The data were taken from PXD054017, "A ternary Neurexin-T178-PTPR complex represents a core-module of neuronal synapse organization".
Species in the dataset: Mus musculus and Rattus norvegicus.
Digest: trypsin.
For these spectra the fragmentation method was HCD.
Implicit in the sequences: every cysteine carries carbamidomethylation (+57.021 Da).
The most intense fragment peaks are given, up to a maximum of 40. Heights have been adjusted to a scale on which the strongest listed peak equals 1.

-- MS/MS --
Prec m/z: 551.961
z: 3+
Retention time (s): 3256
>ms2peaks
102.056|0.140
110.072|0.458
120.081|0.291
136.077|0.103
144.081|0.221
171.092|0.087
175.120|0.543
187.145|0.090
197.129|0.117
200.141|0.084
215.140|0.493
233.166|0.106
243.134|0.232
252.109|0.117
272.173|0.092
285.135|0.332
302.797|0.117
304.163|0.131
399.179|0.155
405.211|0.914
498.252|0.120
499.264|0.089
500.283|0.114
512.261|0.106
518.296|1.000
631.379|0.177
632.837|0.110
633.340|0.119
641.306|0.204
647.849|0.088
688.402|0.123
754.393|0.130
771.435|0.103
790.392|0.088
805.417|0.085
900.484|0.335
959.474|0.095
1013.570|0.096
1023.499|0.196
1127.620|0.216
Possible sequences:
- LEFHNIET[Dehydrated]GIITER: favoured
- LEFHNIE[Dehydrated]TGIITER: outside chance
The site of the modification is ambiguous.
Peak labels (first sequence): y1 (175.120), y2 (304.163), y3 (405.211), y4 (518.296), y5 (631.379), y6 (688.402), y7 (771.435), y8 (900.484), y9 (1013.570), y10 (1127.620), y11^2 (632.837), b2 (243.134), b5 (641.306), b6 (754.393), b9 (1023.499), y4-18 (500.283), a2 (215.140), HN internal (252.109), FH internal (285.135), FHN internal (399.179), FHNI internal (512.261), immonium E (102.056), immonium H (110.072), immonium F (120.081), y11^2 M+1 (633.340)